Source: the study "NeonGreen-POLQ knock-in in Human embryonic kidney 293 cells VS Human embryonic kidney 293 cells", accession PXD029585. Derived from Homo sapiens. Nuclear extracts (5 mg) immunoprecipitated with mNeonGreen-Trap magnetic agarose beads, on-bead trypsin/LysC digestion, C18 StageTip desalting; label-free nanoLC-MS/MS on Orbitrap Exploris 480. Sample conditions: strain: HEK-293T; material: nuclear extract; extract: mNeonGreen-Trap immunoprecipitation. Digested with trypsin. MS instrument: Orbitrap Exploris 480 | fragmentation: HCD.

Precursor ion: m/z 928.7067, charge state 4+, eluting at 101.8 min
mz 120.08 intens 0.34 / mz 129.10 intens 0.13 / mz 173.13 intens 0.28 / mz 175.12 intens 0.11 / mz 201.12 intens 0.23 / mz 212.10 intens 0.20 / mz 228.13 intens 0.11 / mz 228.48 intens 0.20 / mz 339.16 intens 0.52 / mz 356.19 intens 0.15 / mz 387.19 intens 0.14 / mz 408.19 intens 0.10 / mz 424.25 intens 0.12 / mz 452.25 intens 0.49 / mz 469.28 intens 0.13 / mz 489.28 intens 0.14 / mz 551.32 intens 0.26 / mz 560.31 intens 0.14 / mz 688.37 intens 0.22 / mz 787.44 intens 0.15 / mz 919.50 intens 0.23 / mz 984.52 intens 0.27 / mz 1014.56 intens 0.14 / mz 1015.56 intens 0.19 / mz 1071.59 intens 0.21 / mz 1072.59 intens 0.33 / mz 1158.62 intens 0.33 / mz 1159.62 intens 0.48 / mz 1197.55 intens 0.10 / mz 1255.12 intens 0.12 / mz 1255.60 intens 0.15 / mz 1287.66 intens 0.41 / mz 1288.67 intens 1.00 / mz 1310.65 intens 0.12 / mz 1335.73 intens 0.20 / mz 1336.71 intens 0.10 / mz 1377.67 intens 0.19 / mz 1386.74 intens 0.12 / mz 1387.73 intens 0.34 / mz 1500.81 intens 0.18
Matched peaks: 120.08 [imm. F] | 129.10 [y(1)-H2O] | 173.13 [a(2)] | 201.12 [b(2)] | 387.19 [b(4)] | 1197.55 [y(10)] | 1255.12 [y(21)^2+] | 1310.65 [y(11)]
Putative peptide: SLADLPNFTPFPDEWTVEDKVLFEQAFSFHGK, probability 0.60